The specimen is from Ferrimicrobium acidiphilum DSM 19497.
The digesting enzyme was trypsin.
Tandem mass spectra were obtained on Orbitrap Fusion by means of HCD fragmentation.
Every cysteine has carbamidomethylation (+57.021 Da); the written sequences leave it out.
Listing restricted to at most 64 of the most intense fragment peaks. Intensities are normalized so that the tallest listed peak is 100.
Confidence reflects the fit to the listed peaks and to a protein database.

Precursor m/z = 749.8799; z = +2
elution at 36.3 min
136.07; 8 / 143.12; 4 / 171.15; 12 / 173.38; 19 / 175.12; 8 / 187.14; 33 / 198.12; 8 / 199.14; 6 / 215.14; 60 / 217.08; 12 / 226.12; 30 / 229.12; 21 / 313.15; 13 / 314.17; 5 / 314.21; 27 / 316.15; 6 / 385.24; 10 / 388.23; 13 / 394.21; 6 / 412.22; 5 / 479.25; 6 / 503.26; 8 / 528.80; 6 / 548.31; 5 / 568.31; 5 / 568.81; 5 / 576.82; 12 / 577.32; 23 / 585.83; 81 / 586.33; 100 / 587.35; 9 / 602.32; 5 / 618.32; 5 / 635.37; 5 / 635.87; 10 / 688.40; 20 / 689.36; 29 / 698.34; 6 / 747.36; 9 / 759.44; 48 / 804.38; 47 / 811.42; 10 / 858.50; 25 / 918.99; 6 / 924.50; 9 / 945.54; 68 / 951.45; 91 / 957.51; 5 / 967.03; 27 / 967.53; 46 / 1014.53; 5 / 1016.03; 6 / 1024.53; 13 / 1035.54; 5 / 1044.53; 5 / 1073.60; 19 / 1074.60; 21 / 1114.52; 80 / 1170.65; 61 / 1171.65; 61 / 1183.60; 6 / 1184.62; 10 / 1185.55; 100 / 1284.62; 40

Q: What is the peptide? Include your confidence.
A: TLVAYFDSVDAAAR
Chance of being right: 0.99

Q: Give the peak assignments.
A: y1 175.12; y4 388.23; y5 503.26; y6 602.32; y7 689.36; y8 804.38; y9 951.45; y10 1114.52; y11 1185.55; y12 1284.62; b2 215.14; b3 314.21; b4 385.24; b5 548.31; a2 187.14; imm. Y 136.07